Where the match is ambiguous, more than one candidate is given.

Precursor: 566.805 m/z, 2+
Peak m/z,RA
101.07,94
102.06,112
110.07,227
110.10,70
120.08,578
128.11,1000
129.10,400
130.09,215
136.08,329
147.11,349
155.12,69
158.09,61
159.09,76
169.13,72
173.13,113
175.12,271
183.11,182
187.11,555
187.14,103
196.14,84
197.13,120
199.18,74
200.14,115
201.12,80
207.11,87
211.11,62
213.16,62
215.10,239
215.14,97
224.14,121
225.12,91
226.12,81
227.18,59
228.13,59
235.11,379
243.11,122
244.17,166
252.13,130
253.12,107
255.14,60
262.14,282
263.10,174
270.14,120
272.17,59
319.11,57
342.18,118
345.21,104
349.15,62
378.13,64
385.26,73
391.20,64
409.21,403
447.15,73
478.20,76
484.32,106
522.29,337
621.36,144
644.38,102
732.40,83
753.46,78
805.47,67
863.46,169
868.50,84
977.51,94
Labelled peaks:
m/z 147.11: y1 +K
m/z 262.14: y2 +D
m/z 409.21: y3 +F
m/z 522.29: y4 +L
m/z 621.36: y5 +V
m/z 863.46: y7 +NQ
m/z 977.51: y8 +N
m/z 270.14: b2 +(+42.01)-LN
m/z 129.10: y1-H2O
m/z 130.09: y1-NH3
m/z 391.20: y3-H2O
m/z 252.13: b2-H2O
m/z 253.12: b2-NH3
m/z 128.11: a1
m/z 342.18: int NQV
m/z 101.07: immonium Q
m/z 120.08: immonium F
Top hit: (+42.01)-LNNQVLFDK
Probability correct: 85%
Alternatives: none close
Mods: acetylation on the N-terminus; Monoisotopic mass: 1131.5924 Da; Intensity explained: 45%; Cleavages seen: 7 of 8; Protein match: Small ribosomal subunit protein eS25 (RpS25, P48588); Position in protein: 43-51; Protein's organism: Drosophila melanogaster

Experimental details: The sample was prepared from Drosophila melanogaster. For digestion, trypsin was used. Precursors were fragmented using HCD; instrument: Q Exactive.